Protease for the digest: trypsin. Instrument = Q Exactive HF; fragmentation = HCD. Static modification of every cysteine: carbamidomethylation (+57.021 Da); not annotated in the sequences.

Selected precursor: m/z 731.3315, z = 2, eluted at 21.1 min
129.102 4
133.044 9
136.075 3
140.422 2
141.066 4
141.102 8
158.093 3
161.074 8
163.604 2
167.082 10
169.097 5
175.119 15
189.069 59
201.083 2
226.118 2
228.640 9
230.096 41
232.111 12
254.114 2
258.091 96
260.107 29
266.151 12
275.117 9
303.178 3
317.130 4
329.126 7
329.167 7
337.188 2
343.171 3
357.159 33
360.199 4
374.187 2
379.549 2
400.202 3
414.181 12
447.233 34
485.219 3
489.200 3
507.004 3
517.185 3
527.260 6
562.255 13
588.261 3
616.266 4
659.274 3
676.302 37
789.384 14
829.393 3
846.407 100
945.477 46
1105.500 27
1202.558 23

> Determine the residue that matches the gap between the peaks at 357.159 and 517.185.
The two peaks differ by 160.026; this matches cysteine (C) with carbamidomethylation, residue mass 160.031.

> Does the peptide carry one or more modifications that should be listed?
No, nothing to report.

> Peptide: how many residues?
15 amino acid residues.

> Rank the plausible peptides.
MGAPCVGINDSGGAR (prob. 0.99)

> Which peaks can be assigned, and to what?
{"y1": 175.119, "y3": 303.178, "y4": 360.199, "y5": 447.233, "y6": 562.255, "y7": 676.302, "y8": 789.384, "y9": 846.407, "y10": 945.477, "y11": 1105.500, "y12": 1202.558, "b2": 189.069, "b3": 260.107, "b4": 357.159, "b5": 517.185, "y1-NH3": 158.093, "y4-NH3": 343.171, "y7-NH3": 659.274, "a2": 161.074, "a3": 232.111, "a4": 329.167, "int(AP-CO)": 141.102, "int(AP)": 169.097, "int(GAP)": 226.118, "int(PC-CO)": 230.096, "int(PC)": 258.091, "int(CVG)": 317.130, "int(APC)": 329.126, "int(PCVG)": 414.181, "imm C(cam)": 133.044}

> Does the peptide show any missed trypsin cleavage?
Zero.